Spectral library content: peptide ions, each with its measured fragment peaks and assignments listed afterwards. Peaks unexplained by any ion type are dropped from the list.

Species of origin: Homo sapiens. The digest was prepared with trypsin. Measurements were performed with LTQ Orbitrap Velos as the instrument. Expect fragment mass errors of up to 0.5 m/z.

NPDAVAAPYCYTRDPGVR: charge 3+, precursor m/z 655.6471
309.06 17 b3-H2O+
381.05 7 b4-NH3+
398.12 10 b4+
428.21 85 y4+
480.19 15 b5-NH3+
497.19 20 b5+
540.20 5 a6+
551.11 8 b6-NH3+
568.20 16 b6+
617.53 44 y17+++
622.24 7 b7-NH3+
663.82 17 y11++
699.32 44 y6+
734.75 100 y13++
760.38 39 b14-H2O++
769.31 57 b14++
784.29 50 y14++
819.76 80 y15++
877.34 24 y16++
899.38 23 b9+
1211.52 6 y10-H2O+
Estimated confidence: 99%